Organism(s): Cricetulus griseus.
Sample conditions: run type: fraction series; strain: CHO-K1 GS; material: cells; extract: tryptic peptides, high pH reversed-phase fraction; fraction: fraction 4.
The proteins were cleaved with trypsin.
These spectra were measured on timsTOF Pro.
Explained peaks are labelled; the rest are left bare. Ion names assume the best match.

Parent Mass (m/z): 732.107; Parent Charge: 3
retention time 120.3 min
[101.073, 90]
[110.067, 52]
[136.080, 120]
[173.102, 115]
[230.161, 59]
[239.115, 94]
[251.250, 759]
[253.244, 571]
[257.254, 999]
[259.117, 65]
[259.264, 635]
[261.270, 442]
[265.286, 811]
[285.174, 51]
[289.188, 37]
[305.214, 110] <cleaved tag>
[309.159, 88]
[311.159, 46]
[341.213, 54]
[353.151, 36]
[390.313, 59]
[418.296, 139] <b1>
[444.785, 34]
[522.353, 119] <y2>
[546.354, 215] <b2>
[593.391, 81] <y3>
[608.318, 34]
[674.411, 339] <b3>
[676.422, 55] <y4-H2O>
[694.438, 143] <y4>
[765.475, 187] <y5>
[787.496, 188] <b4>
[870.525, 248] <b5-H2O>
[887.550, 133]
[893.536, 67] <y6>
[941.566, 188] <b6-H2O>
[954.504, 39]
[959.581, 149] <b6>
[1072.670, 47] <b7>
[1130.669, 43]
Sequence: (tmtpro)-IQQLTALGATQATAK(tmtpro)A
Match probability: 0.99
Runners-up: nothing close
Modified residues: a TMTpro tag on the N-terminus and a TMTpro tag on K15
Calculated monoisotopic mass: 2193.2978 Da
Matched intensity: 29%
Bonds covered: 11 of 15
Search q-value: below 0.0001
Neutral mass: 2193.299 Da
Order taken from the database: T5-A6, G8-T10, K15-A16